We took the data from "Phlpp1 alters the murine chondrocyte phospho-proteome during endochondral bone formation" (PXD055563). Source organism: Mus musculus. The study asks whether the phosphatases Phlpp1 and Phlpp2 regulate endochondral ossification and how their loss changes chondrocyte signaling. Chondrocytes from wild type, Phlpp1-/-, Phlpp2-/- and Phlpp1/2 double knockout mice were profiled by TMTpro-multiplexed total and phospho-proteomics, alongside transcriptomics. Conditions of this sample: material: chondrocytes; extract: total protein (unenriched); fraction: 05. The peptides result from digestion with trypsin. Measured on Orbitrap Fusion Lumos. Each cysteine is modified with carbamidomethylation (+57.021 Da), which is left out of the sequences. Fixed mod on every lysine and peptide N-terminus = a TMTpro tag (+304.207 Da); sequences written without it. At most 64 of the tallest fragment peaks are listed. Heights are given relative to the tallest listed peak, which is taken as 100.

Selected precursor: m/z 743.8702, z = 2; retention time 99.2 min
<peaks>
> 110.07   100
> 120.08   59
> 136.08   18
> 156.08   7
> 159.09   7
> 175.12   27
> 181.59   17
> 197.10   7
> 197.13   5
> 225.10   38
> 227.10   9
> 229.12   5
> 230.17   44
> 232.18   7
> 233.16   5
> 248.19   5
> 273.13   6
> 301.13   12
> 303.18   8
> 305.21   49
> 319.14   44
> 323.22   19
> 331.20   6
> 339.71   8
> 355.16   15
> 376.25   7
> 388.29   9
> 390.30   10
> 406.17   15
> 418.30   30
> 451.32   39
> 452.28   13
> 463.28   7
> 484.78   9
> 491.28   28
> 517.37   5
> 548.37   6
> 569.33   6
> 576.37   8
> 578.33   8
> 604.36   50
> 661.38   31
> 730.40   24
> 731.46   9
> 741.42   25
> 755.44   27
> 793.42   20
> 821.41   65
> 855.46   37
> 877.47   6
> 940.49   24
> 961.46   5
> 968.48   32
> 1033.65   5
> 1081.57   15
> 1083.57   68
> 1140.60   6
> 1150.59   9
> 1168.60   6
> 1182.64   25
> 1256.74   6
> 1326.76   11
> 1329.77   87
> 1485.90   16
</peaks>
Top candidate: GELGCFLSHY
Estimated confidence: almost certain, 99%
Chemical formula: C61[13C]7H100N14[15N]2O19S | Precursor mass error: +0.8 ppm | Protein: Procollagen galactosyltransferase 1 (Colgalt1, Q8K297) | Location: 403-412 | Taxon: Mus musculus | Observed mass: 1485.726 Da | Cleavage: one end was not made by the enzyme
Ion assignments: 319.14: y_2; 406.17: y_3; 491.28: b_2; 604.36: b_3; 661.38: b_4; 821.41: b_5; 968.48: b_6; 1081.57: b_7; 1168.60: b_8; 301.13: y_2-H2O; 1150.59: b_8-H2O; 463.28: a_2; 576.37: a_3; 793.42: a_5; 940.49: a_6; 1140.60: a_8; 110.07: imm. H; 120.08: imm. F; 136.08: imm. Y; 305.21: cleaved tag